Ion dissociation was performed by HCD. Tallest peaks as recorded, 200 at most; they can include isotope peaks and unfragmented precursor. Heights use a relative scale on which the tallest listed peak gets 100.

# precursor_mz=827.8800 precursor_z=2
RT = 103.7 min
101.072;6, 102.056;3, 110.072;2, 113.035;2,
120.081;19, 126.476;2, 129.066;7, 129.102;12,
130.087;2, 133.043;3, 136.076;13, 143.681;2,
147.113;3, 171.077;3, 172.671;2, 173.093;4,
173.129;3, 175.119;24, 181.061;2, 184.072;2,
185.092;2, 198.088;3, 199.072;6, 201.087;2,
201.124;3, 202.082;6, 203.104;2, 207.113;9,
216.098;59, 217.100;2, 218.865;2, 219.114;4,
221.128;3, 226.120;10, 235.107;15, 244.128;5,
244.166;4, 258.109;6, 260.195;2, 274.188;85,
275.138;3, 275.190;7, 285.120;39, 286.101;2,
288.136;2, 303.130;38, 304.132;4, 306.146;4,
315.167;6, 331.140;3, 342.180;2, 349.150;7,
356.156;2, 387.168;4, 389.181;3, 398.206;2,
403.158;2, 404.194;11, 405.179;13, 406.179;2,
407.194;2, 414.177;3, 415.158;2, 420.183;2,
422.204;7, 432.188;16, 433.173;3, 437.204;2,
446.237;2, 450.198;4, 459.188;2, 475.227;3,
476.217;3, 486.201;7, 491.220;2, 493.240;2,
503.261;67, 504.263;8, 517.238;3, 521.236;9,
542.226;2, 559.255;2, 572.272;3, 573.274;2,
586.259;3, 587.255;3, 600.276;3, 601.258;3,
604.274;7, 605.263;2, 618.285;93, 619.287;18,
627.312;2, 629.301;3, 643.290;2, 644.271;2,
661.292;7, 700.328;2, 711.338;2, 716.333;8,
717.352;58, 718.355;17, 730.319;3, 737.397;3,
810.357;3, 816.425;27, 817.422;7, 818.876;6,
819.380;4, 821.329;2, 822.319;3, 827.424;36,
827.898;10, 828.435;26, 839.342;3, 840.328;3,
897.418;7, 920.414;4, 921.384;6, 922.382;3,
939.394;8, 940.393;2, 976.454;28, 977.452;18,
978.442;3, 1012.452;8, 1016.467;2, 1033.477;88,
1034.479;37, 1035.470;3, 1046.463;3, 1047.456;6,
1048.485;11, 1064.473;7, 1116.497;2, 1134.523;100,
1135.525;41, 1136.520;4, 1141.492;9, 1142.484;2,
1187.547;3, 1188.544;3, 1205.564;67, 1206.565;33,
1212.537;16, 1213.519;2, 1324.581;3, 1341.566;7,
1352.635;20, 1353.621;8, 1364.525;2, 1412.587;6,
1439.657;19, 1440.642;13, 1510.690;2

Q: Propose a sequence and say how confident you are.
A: TNSFATGC[Carbamidomethyl]VVN[Deamidated]GGDVR (confidence 0.99)

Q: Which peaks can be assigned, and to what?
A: {"175.119": "y1 +R", "274.188": "y2 +V", "446.237": "y4 +GD", "503.261": "y5 +G", "618.285": "y6 +N[Deamidated]", "717.352": "y7 +V", "816.425": "y8 +V", "976.454": "y9 +C[Carbamidomethyl]", "1033.477": "y10 +G", "517.238": "y10^2", "1134.523": "y11 +T", "1205.564": "y12 +A", "1352.635": "y13 +F", "1439.657": "y14 +S", "216.098": "b2 +TN", "303.130": "b3 +S", "450.198": "b4 +F", "521.236": "b5 +A", "839.342": "b8 +TGC[Carbamidomethyl]", "600.276": "y6-H2O", "601.258": "y6-NH3", "700.328": "y7-NH3", "559.255": "y11-NH3^2", "1187.547": "y12-H2O", "1188.544": "y12-NH3", "198.088": "b2-H2O", "199.072": "b2-NH3", "285.120": "b3-H2O", "286.101": "b3-NH3", "432.188": "b4-H2O", "433.173": "b4-NH3", "604.274": "b6-H2O", "605.263": "b6-NH3", "661.292": "b7-H2O", "821.329": "b8-H2O", "822.319": "b8-NH3", "921.384": "b9-NH3", "275.138": "a3", "422.204": "a4", "493.240": "a5", "818.876": "prec-H2O^2", "173.093": "int. AT", "184.072": "int. NS-H2O", "202.082": "int. NS", "207.113": "int. SF-CO", "219.114": "int. FA", "235.107": "int. SF", "288.136": "int. SFA-H2O", "306.146": "int. SFA", "331.140": "int. NSF-H2O", "349.150": "int. NSF", "407.194": "int. SFAT", "120.081": "F immonium", "133.043": "C(cam) immonium", "217.100": "b2 13C", "275.190": "y2 13C", "304.132": "b3 13C", "504.263": "y5 13C", "619.287": "y6 13C", "718.355": "y7 13C", "817.422": "y8 13C", "819.380": "prec-H2O^2 13C", "922.382": "b9-NH3 13C", "977.452": "y9 13C", "1034.479": "y10 13C", "1135.525": "y11 13C", "1136.520": "y11 13C2", "1206.565": "y12 13C"}

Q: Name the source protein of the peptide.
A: Laminin subunit alpha-3 (LAMA3, Q16787), residues 1739 to 1754.

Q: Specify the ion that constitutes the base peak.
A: Assignment for m/z 1134.523: y11, i.e. the last 11 residues (TGCVVNGGDVR), charge 1+.

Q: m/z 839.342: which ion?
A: The identity of the m/z 839.342 peak is b8: the first 8 residues (TNSFATGC), charge 1+.